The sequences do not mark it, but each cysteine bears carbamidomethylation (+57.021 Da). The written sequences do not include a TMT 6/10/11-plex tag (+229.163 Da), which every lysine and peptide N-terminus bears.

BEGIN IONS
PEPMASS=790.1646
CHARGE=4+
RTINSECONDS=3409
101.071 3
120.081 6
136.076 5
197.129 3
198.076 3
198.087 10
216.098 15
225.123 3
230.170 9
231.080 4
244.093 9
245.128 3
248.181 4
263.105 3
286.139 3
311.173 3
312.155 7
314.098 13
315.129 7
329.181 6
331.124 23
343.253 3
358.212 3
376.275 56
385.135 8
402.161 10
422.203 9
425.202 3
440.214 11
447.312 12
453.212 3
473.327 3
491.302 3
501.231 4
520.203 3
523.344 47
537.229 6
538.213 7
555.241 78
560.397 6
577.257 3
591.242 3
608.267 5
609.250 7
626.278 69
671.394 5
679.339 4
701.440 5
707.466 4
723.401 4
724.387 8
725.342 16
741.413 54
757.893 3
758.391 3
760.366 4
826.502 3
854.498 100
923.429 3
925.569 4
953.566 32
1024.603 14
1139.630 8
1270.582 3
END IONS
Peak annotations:
ion	m/z
y1 +K	376.275
y2 +A	447.312
y3 +I	560.397
y4 +F	707.466
b6	760.366
b7 +Y	923.429
b10 +M[+15.9949]TV	1270.582
immonium Q	101.071
immonium F	120.081
immonium Y	136.076
cleaved tag	230.170
Sequences that fit:
- DAADGTYM[+15.9949]TVPFLAAAAGPDAQAFIAK (high, 90%)
PTMs: oxidation on M8
Elemental formula: C137[13C]8H223N31[15N]2O43S
Theoretical neutral mass: 3156.6207 Da
Intensity explained: 14%
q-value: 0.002
Order not shown by the fragments: D1-T6, M8-V10, P11-A23

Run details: Sample species: Oceanidesulfovibrio marinus. Experimental condition: run type: fraction series; strain: CS1; material: cells. For digestion, trypsin was used. Fragment spectra were generated by HCD and measured on Q Exactive Plus.